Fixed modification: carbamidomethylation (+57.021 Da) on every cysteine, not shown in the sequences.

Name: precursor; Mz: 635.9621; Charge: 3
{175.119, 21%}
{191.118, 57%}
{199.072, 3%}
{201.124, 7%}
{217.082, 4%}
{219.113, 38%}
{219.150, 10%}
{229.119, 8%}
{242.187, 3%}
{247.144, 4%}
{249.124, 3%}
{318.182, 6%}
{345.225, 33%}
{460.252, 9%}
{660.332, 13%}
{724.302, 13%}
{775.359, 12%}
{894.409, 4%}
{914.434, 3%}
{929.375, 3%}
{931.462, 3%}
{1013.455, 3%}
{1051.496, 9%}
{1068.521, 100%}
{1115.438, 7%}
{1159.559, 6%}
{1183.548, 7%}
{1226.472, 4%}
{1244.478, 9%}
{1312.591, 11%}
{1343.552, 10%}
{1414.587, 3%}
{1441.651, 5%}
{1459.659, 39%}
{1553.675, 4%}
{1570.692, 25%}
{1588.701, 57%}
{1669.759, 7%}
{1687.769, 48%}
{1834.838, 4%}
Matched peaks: 175.12 = y1, 191.12 = a2, 201.12 = int VE-CO, 219.11 = b2, 219.15 = int FV-CO, 229.12 = int VE, 247.14 = int FV, 318.18 = b3, 345.23 = y3, 460.25 = y4, 660.33 = y6, 775.36 = y7, 914.43 = y8-NH3, 931.46 = y8, 1051.50 = y9-NH3, 1068.52 = y9, 1183.55 = y10, 1312.59 = y11, 1441.65 = y12-H2O, 1459.66 = y12, 1570.69 = y13-H2O, 1588.70 = y13, 1669.76 = y14-H2O, 1687.77 = y14, 1834.84 = y15
Best match: AFVEFEDHRDAEDAVR
P(correct): 99%
Modified residues: none | Calculated mass: 1904.8653 Da | Precursor mass error: -0.4 ppm | Share of listed intensity explained: 87% | Protein: Probable splicing factor, arginine/serine-rich 3 (rsp-3, Q9NEW6) | Location: 49-64 | Taxon: Caenorhabditis elegans | Termini: one end was not made by the enzyme | Residues whose order the peaks leave open: A11-E12, A14-V15

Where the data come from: This sample is of Caenorhabditis elegans origin. The sample: strain: syp-4::ha(ie29); gfp::cosa-1(meIs8); genotype: HA-tagged SYP-4, GFP-tagged COSA-1; material: meiotic nuclei from germline; time: young adult (48 hours after L1); medium: peptone-enriched nematode growth medium with E. coli OP50; treatment: bait: anti-HA antibody (SYP-4::HA); extract: anti-HA immunoprecipitation, in-gel digestion. The digesting enzyme was chymotrypsin.